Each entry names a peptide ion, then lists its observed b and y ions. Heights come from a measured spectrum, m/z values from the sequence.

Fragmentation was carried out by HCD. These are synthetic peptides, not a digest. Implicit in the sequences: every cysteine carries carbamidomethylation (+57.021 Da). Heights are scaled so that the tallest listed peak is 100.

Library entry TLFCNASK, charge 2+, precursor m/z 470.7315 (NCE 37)
147.113 18 y1
215.139 41 b2
234.145 39 y2
305.182 38 y3
363.666 4 y6^2
419.225 50 y4
579.255 67 y5
726.324 100 y6
839.408 5 y7

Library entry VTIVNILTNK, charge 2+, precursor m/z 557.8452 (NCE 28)
147.113 51 y1
201.123 41 b2
261.156 15 y2
314.207 20 b3
362.203 22 y3
413.276 9 b4
475.287 27 y4
588.372 36 y5
702.414 100 y6
801.483 73 y7
854.535 14 b8
914.567 95 y8
1015.615 36 y9

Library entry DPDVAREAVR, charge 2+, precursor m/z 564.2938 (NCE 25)
175.119 1 y1
213.087 1 b2
274.187 1 y2
315.688 1 y5^2
328.114 1 b3
345.224 1 y3
351.206 1 y6^2
400.741 6 y7^2
427.182 1 b4
458.254 2 y8^2
474.267 1 y4
506.780 100 y9^2
783.363 1 b7
854.400 1 b8
953.469 1 b9

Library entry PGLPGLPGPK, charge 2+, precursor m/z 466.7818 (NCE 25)
147.113 4 y1
155.081 38 b2
244.166 1 y2
268.166 49 b3
333.203 11 y7^2
365.218 3 b4
389.745 6 y8^2
398.240 9 y4
422.240 1 b5
535.324 3 b6
568.345 4 y6
665.398 100 y7
778.482 5 y8
835.504 12 y9

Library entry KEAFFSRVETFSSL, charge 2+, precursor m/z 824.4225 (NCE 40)
132.102 68 y1
219.134 100 y2
258.145 41 b2
306.166 10 y3
329.182 31 b3
433.730 9 b7^2
476.250 14 b4
547.785 16 b9^2
598.309 12 b10^2
623.319 7 b5
710.351 6 b6
866.452 24 b7
938.494 31 y8
965.520 4 b8
1025.526 34 y9
1094.563 22 b9
1172.595 50 y10
1195.611 7 b10
1319.663 25 y11
1390.700 32 y12
1519.743 5 y13

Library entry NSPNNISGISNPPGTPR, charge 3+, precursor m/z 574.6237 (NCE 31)
175.119 21 y1
202.082 46 b2
272.172 14 y2
299.135 9 b3
312.677 100 y6^2
527.221 11 b5
527.294 66 y5
624.346 92 y6
640.305 26 b6
727.337 14 b7
738.389 16 y7
784.358 37 b8
825.421 16 y8
897.442 24 b9
1082.559 15 y11

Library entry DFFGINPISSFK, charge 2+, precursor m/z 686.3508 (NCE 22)
147.113 4 y1
263.103 64 b2
294.181 4 y2
381.213 7 y3
396.716 1 y7^2
410.171 21 b3
453.258 2 y8^2
467.193 40 b4
468.245 12 y4
481.769 1 y9^2
555.303 100 y10^2
580.277 22 b5
628.837 3 y11^2
678.382 39 y6
694.320 8 b6
791.372 1 b7
792.425 73 y7
904.456 3 b8
905.509 15 y8
962.531 66 y9
991.488 1 b9
1078.520 1 b10
1109.599 30 y10
1225.589 1 b11

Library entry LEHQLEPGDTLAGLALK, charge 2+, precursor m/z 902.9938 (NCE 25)
147.113 3 y1
260.197 7 y2
331.234 4 y3
380.193 20 b3
501.340 5 y5
508.251 23 b4
528.308 3 y11^2
572.377 3 y6
621.336 30 b5
713.401 3 y14^2
737.880 6 b14^2
750.378 78 b6
773.399 7 b15^2
781.930 79 y15^2
786.508 3 y8
829.941 4 b16^2
846.452 6 y16^2
958.557 3 y10
1019.479 3 b9
1055.609 100 y11
1184.652 39 y12
1297.736 28 y13
1304.648 4 b12
1425.795 11 y14
1545.791 4 b15

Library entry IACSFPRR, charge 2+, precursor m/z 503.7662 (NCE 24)
175.119 100 y1
185.128 45 b2
288.174 17 y4^2
345.159 19 b3
411.706 76 y6^2
428.273 44 y3
447.224 55 y7^2
662.373 26 y5
832.413 75 b7